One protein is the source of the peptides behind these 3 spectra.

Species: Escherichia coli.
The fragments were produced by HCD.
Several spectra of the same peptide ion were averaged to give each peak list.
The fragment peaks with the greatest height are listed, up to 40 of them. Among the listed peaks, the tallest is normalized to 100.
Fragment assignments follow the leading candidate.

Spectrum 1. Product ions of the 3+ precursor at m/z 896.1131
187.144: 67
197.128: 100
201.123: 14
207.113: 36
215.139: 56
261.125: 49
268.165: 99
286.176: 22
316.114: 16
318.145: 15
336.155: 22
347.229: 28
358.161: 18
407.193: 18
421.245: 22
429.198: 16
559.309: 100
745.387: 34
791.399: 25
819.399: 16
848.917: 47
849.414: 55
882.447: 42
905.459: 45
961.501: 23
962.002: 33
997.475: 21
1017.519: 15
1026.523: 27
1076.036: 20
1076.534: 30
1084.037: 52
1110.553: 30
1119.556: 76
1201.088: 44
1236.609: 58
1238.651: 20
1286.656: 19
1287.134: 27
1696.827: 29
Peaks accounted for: [(347.229, "y3 +TVK"), (559.309, "y5 +PD"), (745.387, "y6 +W"), (882.447, "y7 +H"), (997.475, "y8 +D"), (1110.553, "y9 +L"), (1238.651, "y10 +K"), (791.399, "y13 2+ +DLD"), (1696.827, "y14 +N[Deamidated]"), (848.917, "y14 2+"), (905.459, "y15 2+ +L"), (962.002, "y16 2+ +L"), (1026.523, "y17 2+ +E"), (1084.037, "y18 2+ +D"), (1119.556, "y19 2+ +A"), (1201.088, "y20 2+ +Y"), (1236.609, "y21 2+ +A"), (1287.134, "y22 2+ +T"), (215.139, "b2 +IT"), (286.176, "b3 +A"), (1017.519, "y17-H2O 2+"), (197.128, "b2-H2O"), (268.165, "b3-H2O"), (187.144, "a2"), (201.123, "TV internal"), (316.114, "ADE internal"), (318.145, "TAY-H2O internal"), (336.155, "TAY internal"), (358.161, "DEL internal"), (407.193, "TAYA internal"), (429.198, "ADEL internal"), (849.414, "y14 2+ M+1")]
Candidates, best first:
1) ITAYADELLN[Deamidated]DLDKLDHWPDTVK: 0.99

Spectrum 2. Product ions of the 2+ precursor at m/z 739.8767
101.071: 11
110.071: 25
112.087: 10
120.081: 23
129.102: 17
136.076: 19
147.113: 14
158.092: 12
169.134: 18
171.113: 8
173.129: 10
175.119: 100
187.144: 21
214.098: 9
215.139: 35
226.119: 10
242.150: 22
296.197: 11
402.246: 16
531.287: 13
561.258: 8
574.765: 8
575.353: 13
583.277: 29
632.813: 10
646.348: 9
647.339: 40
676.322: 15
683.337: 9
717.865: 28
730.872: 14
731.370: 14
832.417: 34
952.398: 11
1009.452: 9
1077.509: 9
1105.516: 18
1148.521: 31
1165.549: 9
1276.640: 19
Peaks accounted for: [(175.119, "y1 +R"), (402.246, "y3 +QV"), (531.287, "y4 +E"), (832.417, "y7 +ATE"), (1165.549, "y10 +PVD[Cation:Na]"), (583.277, "y10 2+"), (632.813, "y11 2+ +V"), (683.337, "y12 2+ +T"), (215.139, "b2 +IT"), (647.339, "b6"), (1077.509, "b10"), (158.092, "y1-NH3"), (952.398, "y8-NH3"), (1148.521, "y10-NH3"), (574.765, "y10-NH3 2+"), (296.197, "b3-H2O"), (187.144, "a2"), (730.872, "precursor-H2O 2+"), (731.370, "precursor-NH3 2+"), (101.071, "Q immonium"), (112.087, "R-NH3 immonium")]
Candidates, best first:
1) ITVPVDATEEQVR and a sodium ion in place of a proton (+21.982 Da), position not fixed by the fragments: 0.99

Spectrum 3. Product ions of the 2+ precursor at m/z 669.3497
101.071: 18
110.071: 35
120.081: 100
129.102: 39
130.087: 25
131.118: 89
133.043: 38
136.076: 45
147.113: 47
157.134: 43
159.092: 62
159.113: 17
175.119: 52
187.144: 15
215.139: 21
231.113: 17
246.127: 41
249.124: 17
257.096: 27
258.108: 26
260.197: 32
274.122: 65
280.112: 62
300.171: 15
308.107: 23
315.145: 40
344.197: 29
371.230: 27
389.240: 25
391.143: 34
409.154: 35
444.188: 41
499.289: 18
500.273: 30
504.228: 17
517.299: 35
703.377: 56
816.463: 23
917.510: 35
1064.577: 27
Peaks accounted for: [(147.113, "y1 +K"), (260.197, "y2 +L"), (389.240, "y3 +E"), (517.299, "y4 +Q"), (703.377, "y5 +W"), (816.463, "y6 +L"), (917.510, "y7 +T"), (1064.577, "y8 +F"), (274.122, "b2 +IC[Carbamidomethyl]"), (129.102, "y1-H2O"), (130.087, "y1-NH3"), (371.230, "y3-H2O"), (499.289, "y4-H2O"), (500.273, "y4-NH3"), (504.228, "b4-H2O"), (246.127, "a2"), (187.144, "TL-CO internal"), (215.139, "TL internal"), (231.113, "FT-H2O internal"), (249.124, "FT internal"), (258.108, "QE internal"), (280.112, "C[Carbamidomethyl]F-CO internal"), (300.171, "LW internal"), (308.107, "C[Carbamidomethyl]F internal"), (315.145, "WQ internal"), (391.143, "C[Carbamidomethyl]FT-H2O internal"), (409.154, "C[Carbamidomethyl]FT internal"), (444.188, "WQE internal"), (101.071, "Q immonium"), (120.081, "F immonium"), (133.043, "C(cam) immonium"), (159.092, "W immonium")]
Candidates, best first:
1) IC[Carbamidomethyl]FTLWQELK: 0.99

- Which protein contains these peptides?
  Leucine--tRNA ligase (leuS, P07813).

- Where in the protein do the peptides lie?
  ITAYADELLNDLDKLDHWPDTVK (195-217), ICFTLWQELK (768-777), ITVPVDATEEQVR (814-826).

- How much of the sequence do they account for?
  Together they cover 46 out of 860 residues (5%).